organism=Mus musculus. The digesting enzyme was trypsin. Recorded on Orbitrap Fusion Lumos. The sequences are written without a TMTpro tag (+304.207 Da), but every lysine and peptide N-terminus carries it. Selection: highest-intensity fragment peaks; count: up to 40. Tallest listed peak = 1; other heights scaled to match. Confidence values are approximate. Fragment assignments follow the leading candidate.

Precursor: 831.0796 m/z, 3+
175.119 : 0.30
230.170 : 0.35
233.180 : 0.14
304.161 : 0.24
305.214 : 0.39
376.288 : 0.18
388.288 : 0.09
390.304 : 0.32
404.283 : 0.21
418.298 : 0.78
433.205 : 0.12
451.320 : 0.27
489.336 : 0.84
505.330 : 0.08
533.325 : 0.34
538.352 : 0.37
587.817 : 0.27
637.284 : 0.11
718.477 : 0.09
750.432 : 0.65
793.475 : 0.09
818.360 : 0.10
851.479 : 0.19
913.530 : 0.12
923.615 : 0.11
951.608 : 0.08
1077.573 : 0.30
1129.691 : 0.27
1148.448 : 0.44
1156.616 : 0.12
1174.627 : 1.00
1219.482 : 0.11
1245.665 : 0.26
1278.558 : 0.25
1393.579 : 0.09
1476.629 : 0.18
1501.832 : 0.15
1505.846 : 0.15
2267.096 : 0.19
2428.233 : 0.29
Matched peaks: y1 = 175.119 | y2 = 304.161 | y3 = 433.205 | y6 = 818.360 | y9 = 1278.558 | y10 = 1393.579 | b1 = 404.283 | b3 = 951.608 | y8-17 = 1148.448 | y11-64 = 1476.629 | a1 = 376.288 | a3 = 923.615 | whole tag = 305.214
Call: VKDM(+15.99)DLW(+31.99)EQQEEER
Reliability: 85%
Precursor mass error: -1.0 ppm; Bonds covered: 8 of 13; Protein: Eukaryotic translation initiation factor 3 subunit A (Eif3a, P23116); Residues: 719-732; Protein's organism: Mus musculus; Precursor neutral mass: 2490.217 Da